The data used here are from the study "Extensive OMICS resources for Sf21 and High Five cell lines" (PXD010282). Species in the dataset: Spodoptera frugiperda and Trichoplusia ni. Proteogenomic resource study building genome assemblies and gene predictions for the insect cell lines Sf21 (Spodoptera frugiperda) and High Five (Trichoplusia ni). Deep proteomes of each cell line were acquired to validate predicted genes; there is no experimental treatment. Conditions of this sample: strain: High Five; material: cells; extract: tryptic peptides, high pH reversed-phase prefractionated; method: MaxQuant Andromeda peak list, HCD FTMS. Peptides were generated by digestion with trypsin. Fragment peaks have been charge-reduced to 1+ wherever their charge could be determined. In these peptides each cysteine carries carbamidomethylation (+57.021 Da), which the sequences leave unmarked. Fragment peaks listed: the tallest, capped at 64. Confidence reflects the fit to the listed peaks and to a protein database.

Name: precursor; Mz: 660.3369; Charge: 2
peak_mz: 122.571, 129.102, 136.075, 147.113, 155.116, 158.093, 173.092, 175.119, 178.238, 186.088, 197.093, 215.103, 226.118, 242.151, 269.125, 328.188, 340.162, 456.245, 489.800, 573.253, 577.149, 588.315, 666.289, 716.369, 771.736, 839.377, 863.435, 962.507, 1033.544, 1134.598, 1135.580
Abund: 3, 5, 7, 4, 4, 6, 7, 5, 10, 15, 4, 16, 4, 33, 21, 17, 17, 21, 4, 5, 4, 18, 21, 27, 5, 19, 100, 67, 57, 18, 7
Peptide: NATAVFQGQEVR
ID confidence: 0.99
Next best: -
PTMs: none
Monoisotopic mass: 1318.6630 Da
Matched intensity: 65%
Backbone bonds with an ion: 7 of 11
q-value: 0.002
Neutral mass: 1318.659 Da
Fragment annotation: a2 (158.093); int AT (173.092); y1 (175.119); b2 (186.088); b3-H2O (269.125); b4-H2O (340.162); y5 (588.315); y6 (716.369); y7 (863.435); y8 (962.507); y9 (1033.544); y10 (1134.598)